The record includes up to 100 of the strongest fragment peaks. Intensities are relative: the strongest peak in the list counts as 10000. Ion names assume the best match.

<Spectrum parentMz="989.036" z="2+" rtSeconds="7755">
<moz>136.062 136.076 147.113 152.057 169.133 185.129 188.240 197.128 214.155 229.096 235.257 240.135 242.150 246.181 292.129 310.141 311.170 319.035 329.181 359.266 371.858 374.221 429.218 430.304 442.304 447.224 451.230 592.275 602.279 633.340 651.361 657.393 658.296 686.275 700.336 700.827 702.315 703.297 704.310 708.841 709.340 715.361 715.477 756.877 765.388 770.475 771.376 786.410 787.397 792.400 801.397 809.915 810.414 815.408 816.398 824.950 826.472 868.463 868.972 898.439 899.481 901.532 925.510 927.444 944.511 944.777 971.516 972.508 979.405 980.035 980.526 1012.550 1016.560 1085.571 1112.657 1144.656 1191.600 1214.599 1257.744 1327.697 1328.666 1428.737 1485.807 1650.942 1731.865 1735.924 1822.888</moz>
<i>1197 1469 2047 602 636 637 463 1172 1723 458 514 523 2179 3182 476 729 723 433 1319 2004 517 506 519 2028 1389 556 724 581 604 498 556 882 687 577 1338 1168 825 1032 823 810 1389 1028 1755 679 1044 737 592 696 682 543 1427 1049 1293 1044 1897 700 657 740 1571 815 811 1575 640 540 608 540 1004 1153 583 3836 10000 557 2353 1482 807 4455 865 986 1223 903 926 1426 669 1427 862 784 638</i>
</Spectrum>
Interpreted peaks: {"147.11": "y(1)", "246.18": "y(2)", "359.27": "y(3)", "430.30": "y(4)", "715.48": "y(7)", "901.53": "y(9)", "1016.56": "y(10)", "1144.66": "y(11)", "1257.74": "y(12)", "1485.81": "y(14)", "824.95": "y(15)++", "1735.92": "y(16)", "868.46": "y(16)++", "242.15": "b(2)", "329.18": "b(3)", "809.92": "b(15)++", "311.17": "b(3)-H2O", "702.32": "b(6)-H2O", "703.30": "b(6)-NH3", "815.41": "b(7)-H2O", "816.40": "b(7)-NH3", "708.84": "b(13)-H2O++", "709.34": "b(13)-NH3++", "765.39": "b(14)-H2O++", "801.40": "b(15)-NH3++", "214.16": "a(2)", "980.04": "precursor-H2O++", "980.53": "precursor-NH3++", "185.13": "internal LA", "136.08": "immonium Y", "810.41": "b(15)++ isotope"}
Call: QLSYNNIKDADATLALVK [secure, 99%]
Molecular formula: C87H145N23O29
Theoretical neutral mass: 1976.0579 Da
Matched intensity: 57%
Bonds covered: 12 of 17
Organism: Staphylococcus aureus
Residues whose order the peaks leave open: Q1-L2, A10-D11, A12-L14

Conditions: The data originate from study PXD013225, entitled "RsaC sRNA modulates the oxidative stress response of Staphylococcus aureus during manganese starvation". Species of origin: Staphylococcus aureus. The study examines how the atypical small RNA RsaC of Staphylococcus aureus controls the oxidative stress response, manganese import and nutritional immunity. Label-free proteomics compared cytoplasmic proteins of tested strains grown for 6 h in BHI or in manganese-depleted (chelex-treated) BHI with or without added MnCl2. Conditions of this sample: material: cytoplasmic proteins; method: label-free nanoLC-MS/MS. Proteins were digested with trypsin.